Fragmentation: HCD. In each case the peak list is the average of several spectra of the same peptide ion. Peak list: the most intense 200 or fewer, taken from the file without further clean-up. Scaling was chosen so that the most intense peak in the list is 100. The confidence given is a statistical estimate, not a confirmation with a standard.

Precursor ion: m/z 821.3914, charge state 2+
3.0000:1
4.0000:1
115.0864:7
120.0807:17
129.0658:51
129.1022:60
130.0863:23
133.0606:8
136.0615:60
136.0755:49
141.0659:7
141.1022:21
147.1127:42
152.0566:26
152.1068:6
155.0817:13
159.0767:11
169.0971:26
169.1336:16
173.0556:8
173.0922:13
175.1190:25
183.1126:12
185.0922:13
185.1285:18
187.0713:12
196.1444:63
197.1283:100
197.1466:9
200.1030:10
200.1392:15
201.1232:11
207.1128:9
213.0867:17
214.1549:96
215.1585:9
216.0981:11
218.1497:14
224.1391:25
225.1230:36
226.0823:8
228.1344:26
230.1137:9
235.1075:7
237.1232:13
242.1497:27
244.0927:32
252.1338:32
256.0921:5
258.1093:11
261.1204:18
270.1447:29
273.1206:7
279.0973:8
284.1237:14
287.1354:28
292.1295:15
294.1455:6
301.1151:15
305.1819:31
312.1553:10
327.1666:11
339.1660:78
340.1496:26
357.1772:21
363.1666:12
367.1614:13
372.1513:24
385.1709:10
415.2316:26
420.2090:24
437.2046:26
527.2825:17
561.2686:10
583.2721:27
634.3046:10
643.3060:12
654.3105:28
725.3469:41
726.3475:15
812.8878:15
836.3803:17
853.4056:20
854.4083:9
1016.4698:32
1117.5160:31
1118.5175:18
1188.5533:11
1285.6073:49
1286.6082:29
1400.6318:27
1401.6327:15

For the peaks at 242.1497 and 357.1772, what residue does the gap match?
Difference 115.0275, in line with aspartate (D) (residue mass 115.0269).

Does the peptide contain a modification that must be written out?
No modifications to list.

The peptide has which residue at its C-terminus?
Residue: lysine (K).

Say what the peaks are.
129.1022 (y1-H2O) | 130.0863 (y1-NH3) | 136.0755 (Imm-Y) | 141.0659 (internal SA-H2O) | 141.1022 (internal PA-CO) | 147.1127 (y1) | 155.0817 (internal AT-H2O) | 159.0767 (internal SA) | 169.0971 (internal PA) | 173.0922 (internal AT) | 185.0922 (internal DP-CO) | 200.1030 (internal QA) | 200.1392 (y2-H2O) | 201.1232 (y2-NH3) | 207.1128 (internal AY-CO) | 213.0867 (internal DP) | 214.1549 (a2) | 215.1585 (a2 iso1) | 218.1497 (y2) | 224.1391 (b2-H2O) | 225.1230 (b2-NH3) | 235.1075 (internal AY) | 242.1497 (b2) | 252.1338 (internal PAT-H2O) | 270.1447 (internal PAT) | 279.0973 (internal YD) | 284.1237 (internal DPA) | 292.1295 (internal YQ) | 305.1819 (y3) | 339.1660 (b3-H2O) | 340.1496 (b3-NH3) | 357.1772 (b3) | 363.1666 (internal YQA) | 385.1709 (internal DPAT) | 420.2090 (y4) | 437.2046 (b4-NH3) | 561.2686 (internal PATYQ) | 583.2721 (y5) | 634.3046 (y12-H2O^2+) | 643.3060 (y12^2+) | 654.3105 (y6) | 725.3469 (y7) | 726.3475 (y7 iso1) | 836.3803 (y8-NH3) | 853.4056 (y8) | 854.4083 (y8 iso1) | 1016.4698 (y9) | 1117.5160 (y10) | 1118.5175 (y10 iso1) | 1188.5533 (y11) | 1285.6073 (y12) | 1286.6082 (y12 iso1) | 1400.6318 (y13) | 1401.6327 (y13 iso1)

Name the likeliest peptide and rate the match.
QIDPATYQAAYDSAK (prob. 0.99)

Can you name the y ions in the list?
y1, y2, y3, y4, y5, y6, y7, y8, y9, y10, y11, y12 and y13.

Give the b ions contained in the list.
b2 and b3.

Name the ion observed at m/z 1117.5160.
m/z 1117.5160 is identified as y10, representing the last 10 residues (TYQAAYDSAK), charge 1+.